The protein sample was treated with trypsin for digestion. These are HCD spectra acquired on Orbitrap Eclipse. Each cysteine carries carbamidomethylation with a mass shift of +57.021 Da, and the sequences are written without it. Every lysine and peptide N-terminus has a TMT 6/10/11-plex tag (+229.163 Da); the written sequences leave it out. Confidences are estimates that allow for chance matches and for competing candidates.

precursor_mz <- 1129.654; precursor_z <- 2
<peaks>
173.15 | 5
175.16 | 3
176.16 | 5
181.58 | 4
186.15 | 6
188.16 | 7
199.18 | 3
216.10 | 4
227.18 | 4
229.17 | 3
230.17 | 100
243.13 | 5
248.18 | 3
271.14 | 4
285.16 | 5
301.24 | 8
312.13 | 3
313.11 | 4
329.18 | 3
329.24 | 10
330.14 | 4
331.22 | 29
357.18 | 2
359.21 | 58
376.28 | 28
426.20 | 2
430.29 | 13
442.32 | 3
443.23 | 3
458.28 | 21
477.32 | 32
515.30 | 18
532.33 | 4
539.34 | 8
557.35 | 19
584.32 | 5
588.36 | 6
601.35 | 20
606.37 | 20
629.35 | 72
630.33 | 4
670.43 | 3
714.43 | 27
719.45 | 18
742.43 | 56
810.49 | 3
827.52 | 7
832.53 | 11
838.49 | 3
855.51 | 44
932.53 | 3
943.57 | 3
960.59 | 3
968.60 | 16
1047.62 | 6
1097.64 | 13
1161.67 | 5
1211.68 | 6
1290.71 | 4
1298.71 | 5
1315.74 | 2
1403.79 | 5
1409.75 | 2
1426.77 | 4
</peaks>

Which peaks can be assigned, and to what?
199.18 int. LL-28
216.10 int. SQ
227.18 int. LL
230.17 tag ion
243.13 int. LE
271.14 int. VGN
285.16 int. GNL
312.13 int. NSQ-18
329.18 int. SQL
330.14 int. NSQ
331.22 a(1)
357.18 int. LEN
359.21 b(1)
376.28 y(1)
430.29 a(2)
443.23 int. NSQL
458.28 b(2)
477.32 y(2)
515.30 b(3)
588.36 y(3)-18
601.35 a(4)
606.37 y(3)
629.35 b(4)
714.43 a(5)
719.45 y(4)
742.43 b(5)
827.52 a(6)
832.53 y(5)
838.49 b(6)-17
855.51 b(6)
943.57 y(6)-17
960.59 y(6)
968.60 b(7)
1047.62 y(7)
1097.64 b(8)
1161.67 y(8)
1211.68 b(9)
1290.71 y(9)
1298.71 b(10)
1403.79 y(10)
1409.75 b(11)-17
1426.77 b(11)

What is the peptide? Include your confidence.
EVGNLLLENSQLLETK - very strong

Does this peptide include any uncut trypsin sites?
Zero missed sites.